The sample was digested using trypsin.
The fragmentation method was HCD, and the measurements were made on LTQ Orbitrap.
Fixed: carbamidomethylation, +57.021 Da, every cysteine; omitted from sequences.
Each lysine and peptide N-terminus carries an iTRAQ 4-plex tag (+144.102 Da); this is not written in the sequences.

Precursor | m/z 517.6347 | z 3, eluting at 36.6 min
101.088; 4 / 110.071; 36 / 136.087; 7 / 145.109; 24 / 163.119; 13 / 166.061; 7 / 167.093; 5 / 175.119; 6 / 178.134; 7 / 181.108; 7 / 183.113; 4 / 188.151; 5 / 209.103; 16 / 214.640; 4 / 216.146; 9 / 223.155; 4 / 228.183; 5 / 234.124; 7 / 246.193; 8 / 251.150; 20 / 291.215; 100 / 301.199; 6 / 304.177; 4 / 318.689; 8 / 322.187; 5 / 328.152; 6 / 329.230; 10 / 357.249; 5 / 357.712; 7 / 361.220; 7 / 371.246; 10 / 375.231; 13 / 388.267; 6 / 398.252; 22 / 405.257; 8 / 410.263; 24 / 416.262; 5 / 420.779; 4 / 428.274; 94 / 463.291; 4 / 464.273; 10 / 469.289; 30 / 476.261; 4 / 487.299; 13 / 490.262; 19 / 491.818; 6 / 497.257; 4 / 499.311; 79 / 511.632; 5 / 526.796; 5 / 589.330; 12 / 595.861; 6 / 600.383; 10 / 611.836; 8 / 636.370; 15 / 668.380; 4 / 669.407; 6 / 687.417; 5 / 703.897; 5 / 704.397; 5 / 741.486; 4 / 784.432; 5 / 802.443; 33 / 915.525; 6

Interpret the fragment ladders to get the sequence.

The neutral mass of the precursor (m/z 517.6347, 3+) is 1549.882 Da.

Stepping through the y ions from the C-terminus, beginning from water plus a proton (19.018):
y1 291.215: +272.197 = K(+144.10)
y2 428.274: +137.059 = H
y3 499.311: +71.037 = A
y4 636.370: +137.059 = H
Final y -> MH+: 914.52 = an unresolved gap

With a proton (1.007) as the starting point, the b ladder from the N-terminus reads:
b1 216.146: +215.139 = A with the terminal +144.10
b2 329.230: +113.084 = L/I
b3 416.262: +87.032 = S
b4 487.299: +71.037 = A
b5 600.383: +113.084 = L/I
b6 687.417: +87.034 = S
b7 802.443: +115.026 = D
b8 915.525: +113.082 = L/I

The matched peptide is ALSALSDLHAHK, calculated mass 1549.882 Da. Caveat: nothing in these steps tells L from I.

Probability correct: 99%
Ions assigned: 291.215 = y1 | 428.274 = y2 | 214.640 = y2^2+ | 499.311 = y3 | 636.370 = y4 | 318.689 = y4^2+ | 375.231 = y5^2+ | 476.261 = y7^2+ | 611.836 = y10^2+ | 668.380 = y11^2+ | 216.146 = b1 | 329.230 = b2 | 416.262 = b3 | 487.299 = b4 | 600.383 = b5 | 687.417 = b6 | 802.443 = b7 | 915.525 = b8 | 526.796 = b9^2+ | 410.263 = y2-18 | 398.252 = b3-18 | 469.289 = b4-18 | 669.407 = b6-18 | 784.432 = b7-18 | 188.151 = a1 | 388.267 = a3 | 511.632 = parent-18^3+ | 181.108 = int HA-28 | 209.103 = int HA | 223.155 = int LH-28 | 251.150 = int LH | 322.187 = int LHA | 110.071 = H immonium | 145.109 = tag ion